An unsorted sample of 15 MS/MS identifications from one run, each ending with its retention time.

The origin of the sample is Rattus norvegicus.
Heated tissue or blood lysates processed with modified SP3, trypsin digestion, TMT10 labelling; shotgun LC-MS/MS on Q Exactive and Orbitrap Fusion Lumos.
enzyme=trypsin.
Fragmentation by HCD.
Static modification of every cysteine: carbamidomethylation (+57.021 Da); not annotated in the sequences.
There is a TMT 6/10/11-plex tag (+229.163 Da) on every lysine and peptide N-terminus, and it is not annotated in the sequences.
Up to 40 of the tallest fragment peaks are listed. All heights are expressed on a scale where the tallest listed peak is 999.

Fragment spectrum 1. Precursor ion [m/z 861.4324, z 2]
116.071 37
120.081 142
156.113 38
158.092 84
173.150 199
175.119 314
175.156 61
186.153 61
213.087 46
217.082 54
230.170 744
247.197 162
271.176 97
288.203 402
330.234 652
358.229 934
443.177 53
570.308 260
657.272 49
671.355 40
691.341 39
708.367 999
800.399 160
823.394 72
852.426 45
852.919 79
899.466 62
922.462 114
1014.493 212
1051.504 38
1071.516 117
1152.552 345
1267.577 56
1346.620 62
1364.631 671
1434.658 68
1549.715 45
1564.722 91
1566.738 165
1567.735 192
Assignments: 175.119 (y1); 288.203 (y2); 708.367 (y6); 823.394 (y7); 922.462 (y8); 1051.504 (y9); 1152.552 (y10); 1267.577 (y11); 1364.631 (y12); 358.229 (b1); 570.308 (b3); 671.355 (b4); 800.399 (b5); 899.466 (b6); 1014.493 (b7); 1071.516 (b8); 1434.658 (b11); 158.092 (y1-NH3); 271.176 (y2-NH3); 691.341 (y6-NH3); 1346.620 (y12-H2O); 330.234 (a1); 852.426 (prec-H2O++); 852.919 (prec-NH3++); 213.087 (int(PD)); 217.082 (int(DT)); 443.177 (int(PDTE)); 657.272 (int(PDTEVD)); 120.081 (immonium F); 230.170 (whole tag)
Best match: QPDTEVDGFSELR (99%)
Recorded at 41.9 min

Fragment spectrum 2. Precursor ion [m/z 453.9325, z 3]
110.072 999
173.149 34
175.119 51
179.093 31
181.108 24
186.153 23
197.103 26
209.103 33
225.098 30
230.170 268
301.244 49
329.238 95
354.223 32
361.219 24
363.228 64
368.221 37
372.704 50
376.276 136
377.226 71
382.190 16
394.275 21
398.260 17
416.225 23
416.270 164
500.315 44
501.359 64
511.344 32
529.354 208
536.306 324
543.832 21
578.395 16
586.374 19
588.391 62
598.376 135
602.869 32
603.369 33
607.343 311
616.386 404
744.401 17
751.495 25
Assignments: 376.276 (y1); 536.306 (y2); 607.343 (y3); 744.401 (y4); 372.704 (y4++); 416.225 (y5++); 329.238 (b1); 416.270 (b2); 529.354 (b3); 616.386 (b4); 377.226 (b5++); 398.260 (b2-H2O); 511.344 (b3-H2O); 598.376 (b4-H2O); 368.221 (b5-H2O++); 301.244 (a1); 501.359 (a3); 588.391 (a4); 181.108 (int(HA-CO)); 197.103 (int(SH-CO)); 209.103 (int(HA)); 225.098 (int(SH)); 110.072 (immonium H); 230.170 (whole tag)
Best match: VSLSHACK (99%)
Recorded at 27.4 min

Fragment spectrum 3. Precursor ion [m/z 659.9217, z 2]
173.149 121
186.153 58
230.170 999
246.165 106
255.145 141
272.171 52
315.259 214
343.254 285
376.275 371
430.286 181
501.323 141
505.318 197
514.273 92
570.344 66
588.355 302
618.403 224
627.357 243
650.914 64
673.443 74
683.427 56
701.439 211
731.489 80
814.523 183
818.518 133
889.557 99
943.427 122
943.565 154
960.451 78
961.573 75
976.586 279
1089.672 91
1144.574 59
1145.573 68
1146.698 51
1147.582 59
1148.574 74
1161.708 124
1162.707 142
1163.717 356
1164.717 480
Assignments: 376.275 (y1); 505.318 (y2); 618.403 (y3); 731.489 (y4); 818.518 (y5); 889.557 (y6); 976.586 (y7); 343.254 (b1); 430.286 (b2); 501.323 (b3); 588.355 (b4); 701.439 (b5); 814.523 (b6); 943.565 (b7); 570.344 (b4-H2O); 683.427 (b5-H2O); 315.259 (a1); 673.443 (a5); 650.914 (prec-H2O++); 230.170 (whole tag)
Best match: LSASILEK (99%)
Recorded at 50.4 min

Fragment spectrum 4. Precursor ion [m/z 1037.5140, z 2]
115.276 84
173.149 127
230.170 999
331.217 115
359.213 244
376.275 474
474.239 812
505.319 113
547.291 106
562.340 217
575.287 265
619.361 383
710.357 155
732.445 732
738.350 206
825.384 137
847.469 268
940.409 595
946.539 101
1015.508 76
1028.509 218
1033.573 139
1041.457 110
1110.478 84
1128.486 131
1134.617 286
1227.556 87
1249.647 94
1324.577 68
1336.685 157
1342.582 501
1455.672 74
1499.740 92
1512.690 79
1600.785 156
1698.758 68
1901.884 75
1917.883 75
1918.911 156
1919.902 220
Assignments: 376.275 (y1); 505.319 (y2); 562.340 (y3); 619.361 (y4); 732.445 (y5); 847.469 (y6); 946.539 (y7); 1033.573 (y8); 1134.617 (y9); 1249.647 (y10); 1336.685 (y11); 1499.740 (y12); 1600.785 (y13); 359.213 (b1); 474.239 (b2); 575.287 (b3); 738.350 (b4); 825.384 (b5); 940.409 (b6); 1041.457 (b7); 1128.486 (b8); 1227.556 (b9); 1342.582 (b10); 1455.672 (b11); 1512.690 (b12); 1698.758 (b14); 1110.478 (b8-H2O); 1324.577 (b10-H2O); 331.217 (a1); 547.291 (a3); 710.357 (a4); 1028.509 (prec-H2O++); 230.170 (whole tag)
Best match: EDTYSDTSVDLGGEK (99%)
Recorded at 37.8 min

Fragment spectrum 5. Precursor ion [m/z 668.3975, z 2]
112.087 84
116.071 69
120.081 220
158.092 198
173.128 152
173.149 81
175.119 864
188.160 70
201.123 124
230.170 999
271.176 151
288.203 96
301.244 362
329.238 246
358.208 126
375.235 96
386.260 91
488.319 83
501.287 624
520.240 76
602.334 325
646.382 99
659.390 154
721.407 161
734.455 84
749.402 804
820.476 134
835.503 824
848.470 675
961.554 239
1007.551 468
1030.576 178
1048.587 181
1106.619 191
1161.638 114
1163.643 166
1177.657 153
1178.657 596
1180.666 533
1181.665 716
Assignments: 175.119 (y1); 288.203 (y2); 375.235 (y3); 488.319 (y4); 734.455 (y6); 835.503 (y7); 1007.551 (y9); 329.238 (b1); 386.260 (b2); 501.287 (b3); 602.334 (b4); 749.402 (b5); 848.470 (b6); 961.554 (b7); 1048.587 (b8); 158.092 (y1-NH3); 271.176 (y2-NH3); 358.208 (y3-NH3); 1030.576 (b8-H2O); 301.244 (a1); 721.407 (a5); 820.476 (a6); 659.390 (prec-H2O++); 173.128 (int(LS-CO)); 201.123 (int(LS)); 112.087 (immonium R-NH3); 120.081 (immonium F); 230.170 (whole tag)
Best match: VGDTFVLSLR (99%)
Recorded at 56.8 min

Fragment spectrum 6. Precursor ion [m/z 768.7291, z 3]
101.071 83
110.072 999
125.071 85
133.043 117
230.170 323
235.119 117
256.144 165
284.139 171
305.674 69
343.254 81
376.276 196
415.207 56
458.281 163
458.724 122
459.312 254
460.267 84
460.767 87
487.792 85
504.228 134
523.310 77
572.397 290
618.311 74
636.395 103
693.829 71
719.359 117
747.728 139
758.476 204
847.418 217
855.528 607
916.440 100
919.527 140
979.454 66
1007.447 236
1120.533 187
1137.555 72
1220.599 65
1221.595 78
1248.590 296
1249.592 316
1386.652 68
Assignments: 376.276 (y1); 523.310 (y2); 636.395 (y3); 919.527 (y5); 460.267 (y5++); 343.254 (b1); 458.281 (b2); 618.311 (b3); 719.359 (b4); 847.418 (b5); 1007.447 (b6); 1120.533 (b7); 1248.590 (b8); 459.312 (y2-CH4SO); 572.397 (y3-CH4SO); 758.476 (y4-CH4SO); 855.528 (y5-CH4SO); 979.454 (a6); 1220.599 (a8); 235.119 (int(HP)); 256.144 (int(PW-CO)); 284.139 (int(PW)); 101.071 (immonium Q); 110.072 (immonium H); 133.043 (immonium C(cam)); 230.170 (whole tag); 460.767 (y5++ isotope); 1221.595 (a8 isotope); 1249.592 (b8 isotope)
Best match: LDCTQCLQHPWLM[Oxidation]K (99%)
Recorded at 46.8 min

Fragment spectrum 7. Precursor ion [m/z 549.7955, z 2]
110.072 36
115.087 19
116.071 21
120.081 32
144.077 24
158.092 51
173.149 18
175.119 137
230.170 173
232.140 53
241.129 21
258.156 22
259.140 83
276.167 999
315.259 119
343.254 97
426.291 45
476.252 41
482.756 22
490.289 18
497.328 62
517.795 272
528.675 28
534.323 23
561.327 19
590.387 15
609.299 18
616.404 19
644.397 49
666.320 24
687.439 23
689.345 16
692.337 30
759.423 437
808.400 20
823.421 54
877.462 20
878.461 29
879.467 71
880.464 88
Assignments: 175.119 (y1); 276.167 (y2); 609.299 (y5); 343.254 (b1); 490.289 (b2); 561.327 (b3); 823.421 (b5); 158.092 (y1-NH3); 258.156 (y2-H2O); 259.140 (y2-NH3); 692.337 (y6-CH4SO); 426.291 (b2-CH4SO); 497.328 (b3-CH4SO); 644.397 (b4-CH4SO); 759.423 (b5-CH4SO); 315.259 (a1); 517.795 (prec-CH4SO++); 120.081 (immonium F); 230.170 (whole tag)
Best match: LM[Oxidation]AFDTR (99%)
Recorded at 38.5 min

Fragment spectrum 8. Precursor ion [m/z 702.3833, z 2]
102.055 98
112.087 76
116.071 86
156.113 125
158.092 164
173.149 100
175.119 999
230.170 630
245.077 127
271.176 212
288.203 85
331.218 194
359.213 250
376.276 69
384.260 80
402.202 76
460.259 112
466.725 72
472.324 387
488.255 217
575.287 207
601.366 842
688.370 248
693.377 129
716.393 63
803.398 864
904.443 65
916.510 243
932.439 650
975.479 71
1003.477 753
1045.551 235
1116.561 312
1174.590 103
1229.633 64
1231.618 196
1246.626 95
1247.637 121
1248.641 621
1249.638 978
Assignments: 175.119 (y1); 288.203 (y2); 472.324 (y4); 601.366 (y5); 716.393 (y6); 916.510 (y8); 1045.551 (y9); 359.213 (b1); 488.255 (b2); 575.287 (b3); 688.370 (b4); 803.398 (b5); 932.439 (b6); 1003.477 (b7); 1116.561 (b8); 158.092 (y1-NH3); 271.176 (y2-NH3); 384.260 (y3-NH3); 331.218 (a1); 460.259 (a2); 904.443 (a6); 975.479 (a7); 693.377 (prec-H2O++); 245.077 (int(DE)); 102.055 (immonium E); 112.087 (immonium R-NH3); 230.170 (whole tag)
Best match: EESLDEALLR (99%)
Recorded at 46.3 min

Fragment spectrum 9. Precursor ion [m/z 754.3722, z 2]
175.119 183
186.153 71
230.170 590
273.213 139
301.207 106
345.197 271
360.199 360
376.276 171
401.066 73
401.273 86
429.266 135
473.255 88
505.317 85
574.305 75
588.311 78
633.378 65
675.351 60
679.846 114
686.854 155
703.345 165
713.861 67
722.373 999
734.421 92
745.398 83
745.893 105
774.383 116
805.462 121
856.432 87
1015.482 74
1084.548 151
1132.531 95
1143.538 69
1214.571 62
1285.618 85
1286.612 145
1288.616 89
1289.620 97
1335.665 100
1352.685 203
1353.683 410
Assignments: 175.119 (y1); 360.199 (y3); 588.311 (y5); 301.207 (b1); 429.266 (b2); 1015.482 (y9-CH4SO); 1143.538 (y10-CH4SO); 856.432 (b6-CH4SO); 1084.548 (b8-CH4SO); 273.213 (a1); 401.273 (a2); 722.373 (prec-CH4SO++); 230.170 (whole tag)
Best match: AQM[Oxidation]NTEIDNAR (99%)
Looks chimeric with: DQTEATQEK, charge 2, m/z 754.40; its peaks: 376.276 (y1); 473.255 (b2); 505.317 (y2); 574.305 (b3); 633.378 (y3); 703.345 (b4); 734.421 (y4); 774.383 (b5); 805.462 (y5); 1132.531 (b8)
Recorded at 18.5 min

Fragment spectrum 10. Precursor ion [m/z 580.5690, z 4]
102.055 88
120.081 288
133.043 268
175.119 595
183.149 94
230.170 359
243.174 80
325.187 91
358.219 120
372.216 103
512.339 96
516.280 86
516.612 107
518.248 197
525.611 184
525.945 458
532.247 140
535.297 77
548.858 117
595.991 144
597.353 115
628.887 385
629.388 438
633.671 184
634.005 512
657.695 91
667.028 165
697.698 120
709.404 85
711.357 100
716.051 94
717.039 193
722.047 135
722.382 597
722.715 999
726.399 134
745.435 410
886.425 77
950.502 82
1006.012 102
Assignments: 175.119 (y1); 535.297 (y4); 745.435 (y6); 628.887 (y9++); 243.174 (b2++); 372.216 (b4++); 532.247 (b6++); 525.611 (b9+++); 633.671 (b12+++); 597.353 (b3-NH3); 726.399 (b4-NH3); 886.425 (b5-NH3); 325.187 (int(PLN)); 512.339 (int(PGK)); 102.055 (immonium E); 120.081 (immonium F); 133.043 (immonium C(cam)); 230.170 (whole tag); 629.388 (y9++ isotope)
Best match: VREECCPGKPLNVFR (99%)
Recorded at 38.0 min

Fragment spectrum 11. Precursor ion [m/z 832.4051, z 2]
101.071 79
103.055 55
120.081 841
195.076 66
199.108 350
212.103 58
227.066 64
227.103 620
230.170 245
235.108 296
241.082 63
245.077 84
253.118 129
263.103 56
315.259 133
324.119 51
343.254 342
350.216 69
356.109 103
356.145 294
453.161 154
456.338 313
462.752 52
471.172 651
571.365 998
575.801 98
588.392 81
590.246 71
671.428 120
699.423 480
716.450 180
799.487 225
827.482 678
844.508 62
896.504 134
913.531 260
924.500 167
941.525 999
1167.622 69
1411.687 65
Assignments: 253.118 (y2); 343.254 (b1); 456.338 (b2); 571.365 (b3); 699.423 (b4); 827.482 (b5); 941.525 (b6); 1167.622 (b8); 1411.687 (b10); 235.108 (y2-H2O); 924.500 (b6-NH3); 315.259 (a1); 671.428 (a4); 799.487 (a5); 913.531 (a6); 199.108 (int(PE-CO)); 212.103 (int(NP)); 227.066 (int(ED-H2O)); 227.103 (int(PE)); 245.077 (int(ED)); 263.103 (int(DF)); 356.145 (int(PEE)); 471.172 (int(PEED)); 101.071 (immonium Q); 120.081 (immonium F); 230.170 (whole tag)
Best match: LLDQQNPEEDFS (99%)
Recorded at 50.1 min

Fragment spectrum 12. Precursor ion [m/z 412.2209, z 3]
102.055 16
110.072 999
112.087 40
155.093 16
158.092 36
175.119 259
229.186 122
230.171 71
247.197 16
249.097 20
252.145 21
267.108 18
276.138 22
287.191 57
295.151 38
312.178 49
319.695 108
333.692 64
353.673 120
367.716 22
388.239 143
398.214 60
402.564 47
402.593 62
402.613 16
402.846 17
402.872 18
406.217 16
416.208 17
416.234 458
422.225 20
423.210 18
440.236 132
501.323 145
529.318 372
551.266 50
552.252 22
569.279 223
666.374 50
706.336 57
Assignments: 175.119 (y1); 312.178 (y2); 440.236 (y3); 569.279 (y4); 706.336 (y5); 353.673 (y5++); 287.191 (b1); 416.234 (b2); 529.318 (b3); 666.374 (b4); 333.692 (b4++); 398.214 (b5++); 158.092 (y1-NH3); 295.151 (y2-NH3); 422.225 (y3-H2O); 423.210 (y3-NH3); 551.266 (y4-H2O); 552.252 (y4-NH3); 276.138 (y4-H2O++); 388.239 (a2); 501.323 (a3); 406.217 (prec-H2O+++); 249.097 (int(HE-H2O)); 267.108 (int(HE)); 102.055 (immonium E); 110.072 (immonium H); 112.087 (immonium R-NH3); 230.171 (whole tag)
Best match: GELHEQHR (99%)
Recorded at 13.3 min

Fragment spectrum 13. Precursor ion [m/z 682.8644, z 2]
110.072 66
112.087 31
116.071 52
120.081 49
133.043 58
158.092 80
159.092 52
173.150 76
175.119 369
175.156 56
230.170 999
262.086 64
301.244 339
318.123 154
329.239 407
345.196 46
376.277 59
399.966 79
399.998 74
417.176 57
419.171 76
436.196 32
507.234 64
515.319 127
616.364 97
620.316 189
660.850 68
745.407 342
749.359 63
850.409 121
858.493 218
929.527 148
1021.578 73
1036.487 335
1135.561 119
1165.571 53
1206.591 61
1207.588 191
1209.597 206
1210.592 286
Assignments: 175.119 (y1); 436.196 (y3); 507.234 (y4); 620.316 (y5); 749.359 (y6); 850.409 (y7); 1036.487 (y8); 329.239 (b1); 515.319 (b2); 616.364 (b3); 745.407 (b4); 858.493 (b5); 929.527 (b6); 158.092 (y1-NH3); 318.123 (y2-NH3); 419.171 (y3-NH3); 301.244 (a1); 262.086 (int(TC)); 417.176 (int(WTE)); 112.087 (immonium R-NH3); 133.043 (immonium C(cam)); 159.092 (immonium W); 230.170 (whole tag)
Best match: VWTELATCR (99%)
Recorded at 48.6 min

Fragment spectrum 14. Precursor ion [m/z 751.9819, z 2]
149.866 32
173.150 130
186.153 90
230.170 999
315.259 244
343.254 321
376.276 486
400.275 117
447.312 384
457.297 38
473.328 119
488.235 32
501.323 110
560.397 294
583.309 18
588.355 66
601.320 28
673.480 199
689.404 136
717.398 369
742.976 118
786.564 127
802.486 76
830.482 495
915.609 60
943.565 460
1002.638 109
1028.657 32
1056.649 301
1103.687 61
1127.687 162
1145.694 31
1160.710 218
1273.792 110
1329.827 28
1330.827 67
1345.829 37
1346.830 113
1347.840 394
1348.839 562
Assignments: 376.276 (y1); 447.312 (y2); 560.397 (y3); 673.480 (y4); 786.564 (y5); 915.609 (y6); 1002.638 (y7); 1103.687 (y8); 1160.710 (y9); 343.254 (b1); 400.275 (b2); 501.323 (b3); 588.355 (b4); 717.398 (b5); 830.482 (b6); 943.565 (b7); 1056.649 (b8); 1127.687 (b9); 315.259 (a1); 473.328 (a3); 689.404 (a5); 802.486 (a6); 1028.657 (a8); 742.976 (prec-H2O++); 230.170 (whole tag)
Best match: LGTSELLLAK (99%)
Recorded at 56.6 min

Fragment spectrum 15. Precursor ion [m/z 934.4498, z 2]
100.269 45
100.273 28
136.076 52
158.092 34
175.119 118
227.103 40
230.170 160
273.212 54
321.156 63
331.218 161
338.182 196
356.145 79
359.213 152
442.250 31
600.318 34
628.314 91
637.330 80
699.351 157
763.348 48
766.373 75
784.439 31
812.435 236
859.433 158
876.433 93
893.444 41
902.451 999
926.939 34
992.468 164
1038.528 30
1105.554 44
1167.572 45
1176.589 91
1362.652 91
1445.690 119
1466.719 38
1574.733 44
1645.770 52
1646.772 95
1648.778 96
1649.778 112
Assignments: 175.119 (y1); 338.182 (y2); 637.330 (y5); 766.373 (y6); 992.468 (y8); 1105.554 (y9); 1176.589 (y10); 1362.652 (y12); 359.213 (b1); 763.348 (b5); 876.433 (b6); 158.092 (y1-NH3); 321.156 (y2-NH3); 1445.690 (y13-CH4SO); 442.250 (b2-CH4SO); 628.314 (b4-CH4SO); 699.351 (b5-CH4SO); 812.435 (b6-CH4SO); 1038.528 (b8-CH4SO); 1167.572 (b9-CH4SO); 1466.719 (b12-CH4SO); 331.218 (a1); 902.451 (prec-CH4SO++); 356.145 (int(PEE)); 136.076 (immonium Y); 230.170 (whole tag)
Best match: EM[Oxidation]GEALPEELGEYR (99%)
Recorded at 42.6 min